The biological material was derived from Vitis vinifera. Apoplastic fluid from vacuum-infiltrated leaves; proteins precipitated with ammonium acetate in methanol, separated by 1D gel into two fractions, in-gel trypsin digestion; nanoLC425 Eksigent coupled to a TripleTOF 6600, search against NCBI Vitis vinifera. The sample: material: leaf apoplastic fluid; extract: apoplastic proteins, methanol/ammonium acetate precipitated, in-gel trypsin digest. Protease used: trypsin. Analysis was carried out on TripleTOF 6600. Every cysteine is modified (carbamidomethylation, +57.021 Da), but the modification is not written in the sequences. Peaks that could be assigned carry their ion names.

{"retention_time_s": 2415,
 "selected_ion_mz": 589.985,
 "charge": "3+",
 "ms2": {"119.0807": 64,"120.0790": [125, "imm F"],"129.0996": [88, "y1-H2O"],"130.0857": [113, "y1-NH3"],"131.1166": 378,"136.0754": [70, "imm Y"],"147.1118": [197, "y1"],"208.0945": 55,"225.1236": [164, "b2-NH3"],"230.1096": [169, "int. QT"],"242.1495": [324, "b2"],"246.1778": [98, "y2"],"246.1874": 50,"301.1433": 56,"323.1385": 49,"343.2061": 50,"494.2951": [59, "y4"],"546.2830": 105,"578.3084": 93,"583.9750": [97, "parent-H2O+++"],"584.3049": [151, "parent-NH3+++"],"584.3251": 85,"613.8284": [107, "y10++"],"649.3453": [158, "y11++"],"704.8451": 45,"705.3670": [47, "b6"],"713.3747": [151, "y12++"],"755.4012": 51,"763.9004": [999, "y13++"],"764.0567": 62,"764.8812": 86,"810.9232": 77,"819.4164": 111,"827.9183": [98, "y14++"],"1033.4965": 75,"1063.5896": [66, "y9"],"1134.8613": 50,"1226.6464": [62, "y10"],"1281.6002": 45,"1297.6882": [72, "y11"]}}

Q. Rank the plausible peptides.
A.
- LQTQAYNALRDTFVK (high)

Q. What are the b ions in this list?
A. b2 and b6.

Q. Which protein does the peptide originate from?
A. Peptidase A1 domain-containing protein (VitviT2T_025911, A0ABY9DKU4), residues 384 to 398.

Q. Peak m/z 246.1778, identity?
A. m/z 246.1778 represents y2, namely the last 2 residues (VK), charge 1+.